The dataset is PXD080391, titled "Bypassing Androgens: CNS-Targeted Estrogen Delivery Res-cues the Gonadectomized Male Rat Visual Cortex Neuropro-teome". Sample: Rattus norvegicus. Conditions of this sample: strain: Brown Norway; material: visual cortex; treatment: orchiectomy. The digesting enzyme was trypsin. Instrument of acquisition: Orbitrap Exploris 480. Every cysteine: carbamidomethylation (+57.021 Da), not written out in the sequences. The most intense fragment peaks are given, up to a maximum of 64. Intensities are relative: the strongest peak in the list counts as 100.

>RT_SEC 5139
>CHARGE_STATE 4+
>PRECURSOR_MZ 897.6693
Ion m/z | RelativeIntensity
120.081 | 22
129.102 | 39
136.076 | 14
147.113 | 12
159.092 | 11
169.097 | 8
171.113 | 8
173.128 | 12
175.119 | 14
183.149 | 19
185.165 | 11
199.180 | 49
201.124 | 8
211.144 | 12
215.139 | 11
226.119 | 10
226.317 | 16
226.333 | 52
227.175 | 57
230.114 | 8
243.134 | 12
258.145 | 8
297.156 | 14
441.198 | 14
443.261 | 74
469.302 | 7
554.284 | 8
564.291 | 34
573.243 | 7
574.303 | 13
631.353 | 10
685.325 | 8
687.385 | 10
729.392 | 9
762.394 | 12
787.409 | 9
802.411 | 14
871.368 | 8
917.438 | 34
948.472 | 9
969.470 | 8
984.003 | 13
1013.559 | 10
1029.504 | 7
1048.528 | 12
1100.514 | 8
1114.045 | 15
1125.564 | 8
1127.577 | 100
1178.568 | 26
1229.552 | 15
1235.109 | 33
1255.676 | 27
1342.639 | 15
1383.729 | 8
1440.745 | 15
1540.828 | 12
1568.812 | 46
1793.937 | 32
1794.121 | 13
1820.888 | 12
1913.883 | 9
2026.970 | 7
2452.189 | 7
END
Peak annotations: 175.12 [y1 +R], 631.35 [y5], 762.39 [y6 +M], 948.47 [y7 +W], 573.24 [b5], 871.37 [b8 +PNS], 2026.97 [y17-18], 120.08 [immonium F], 159.09 [immonium W]
Assignment: HNSFSPNSPQFNVSSPALLEEDNQWMTQINR
Conf.: possible